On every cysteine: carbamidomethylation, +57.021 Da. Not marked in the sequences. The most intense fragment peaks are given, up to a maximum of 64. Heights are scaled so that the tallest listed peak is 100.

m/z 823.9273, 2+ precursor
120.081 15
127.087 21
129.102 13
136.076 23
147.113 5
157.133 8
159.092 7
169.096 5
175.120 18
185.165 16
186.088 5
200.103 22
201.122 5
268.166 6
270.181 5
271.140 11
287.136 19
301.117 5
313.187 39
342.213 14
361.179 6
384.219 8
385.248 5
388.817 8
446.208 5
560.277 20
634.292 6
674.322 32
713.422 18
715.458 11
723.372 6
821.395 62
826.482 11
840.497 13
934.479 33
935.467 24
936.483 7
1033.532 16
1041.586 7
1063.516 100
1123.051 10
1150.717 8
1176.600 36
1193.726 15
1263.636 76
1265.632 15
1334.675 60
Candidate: IAQASLELFNAQGER
Match confidence: 0.99
Calculated mass: 1645.8424 Da
Explained intensity: 66%
Bond coverage: 10 of 14
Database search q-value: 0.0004
Order not shown by the fragments: I1-Q3, A11-Q12, G13-E14
Peak assignments: y9 1063.516; y11 1263.636; y7 821.395; y12 1334.675; b3 313.187; y10 1176.600; y8 934.479; y6 674.322; int AQ 200.103; y5 560.277; y2-NH3 287.136; y1 175.120; immonium F 120.081; b8 826.482; int AQA 271.140; a2 157.133; b4 384.219; y3 361.179; int SL 201.122; int NA 186.088

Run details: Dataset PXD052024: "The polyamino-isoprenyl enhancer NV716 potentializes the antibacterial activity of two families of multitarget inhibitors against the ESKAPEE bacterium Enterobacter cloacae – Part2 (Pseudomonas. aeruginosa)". The sample was taken from Pseudomonas aeruginosa BWHPSA046. Sample details: strain: PAO1; material: total cell lysate; extract: streptavidin enrichment of desthiobiotin-clicked proteins. Cleavage enzyme: trypsin. Acquisition instrument: Q Exactive Plus. Charge deconvolution was applied to those fragments whose charge was readable.